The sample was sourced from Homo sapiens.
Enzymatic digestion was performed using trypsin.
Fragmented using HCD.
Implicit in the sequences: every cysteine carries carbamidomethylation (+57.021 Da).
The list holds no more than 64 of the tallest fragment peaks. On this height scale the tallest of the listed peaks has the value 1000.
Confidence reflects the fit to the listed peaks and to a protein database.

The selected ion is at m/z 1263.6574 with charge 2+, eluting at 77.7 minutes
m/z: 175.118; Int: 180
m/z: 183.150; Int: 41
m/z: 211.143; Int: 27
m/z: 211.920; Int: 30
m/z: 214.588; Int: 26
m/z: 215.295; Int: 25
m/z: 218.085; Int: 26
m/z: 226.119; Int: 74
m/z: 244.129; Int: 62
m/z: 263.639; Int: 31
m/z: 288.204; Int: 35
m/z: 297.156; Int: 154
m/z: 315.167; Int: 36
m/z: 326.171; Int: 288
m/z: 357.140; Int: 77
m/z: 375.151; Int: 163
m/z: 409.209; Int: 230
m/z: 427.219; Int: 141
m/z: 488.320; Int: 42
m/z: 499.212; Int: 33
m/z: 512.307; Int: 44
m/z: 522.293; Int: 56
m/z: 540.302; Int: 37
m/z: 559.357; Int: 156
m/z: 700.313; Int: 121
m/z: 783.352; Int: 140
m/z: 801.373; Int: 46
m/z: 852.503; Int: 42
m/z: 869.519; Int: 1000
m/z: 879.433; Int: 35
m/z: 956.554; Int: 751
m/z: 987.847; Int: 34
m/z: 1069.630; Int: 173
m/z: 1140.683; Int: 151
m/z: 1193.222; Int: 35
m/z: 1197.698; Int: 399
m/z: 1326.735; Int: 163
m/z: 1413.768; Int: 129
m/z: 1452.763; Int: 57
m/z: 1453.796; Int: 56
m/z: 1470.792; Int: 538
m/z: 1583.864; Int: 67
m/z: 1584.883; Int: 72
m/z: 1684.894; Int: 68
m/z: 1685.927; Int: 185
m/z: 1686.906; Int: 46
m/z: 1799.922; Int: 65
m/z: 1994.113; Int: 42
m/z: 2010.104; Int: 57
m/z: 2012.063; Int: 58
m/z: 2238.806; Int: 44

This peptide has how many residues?
A total of 26 residues.

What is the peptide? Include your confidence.
(carb)-VTASDPLDTLGSEGALSPGGVASLLR
P(correct): 0.99

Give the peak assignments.
175.118 y1; 183.150 internal PL-CO; 211.143 internal PL; 226.119 b2-H2O; 244.129 b2; 288.204 y2; 297.156 b3-H2O; 315.167 b3; 326.171 internal DPL; 375.151 internal TASD; 427.219 internal PLDT; 488.320 y4; 499.212 b5-H2O; 540.302 internal PLDTL; 559.357 y5; 852.503 y9-NH3; 869.519 y9; 956.554 y10; 1069.630 y11; 1140.683 y12; 1197.698 y13; 1326.735 y14; 1413.768 y15; 1452.763 y16-H2O; 1470.792 y16; 1583.864 y17; 1799.922 y19; 2010.104 y21

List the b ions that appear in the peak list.
b2 and b3.

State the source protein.
Complement C4-A (C4A, P0C0L4), residues 980 to 1005 (shared; other genes: 1).

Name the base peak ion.
The m/z 869.519 peak is y9, meaning the last 9 residues (PGGVASLLR), charge 1+.

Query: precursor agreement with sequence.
+1.2 ppm, based on a calculated m/z of 1263.6559.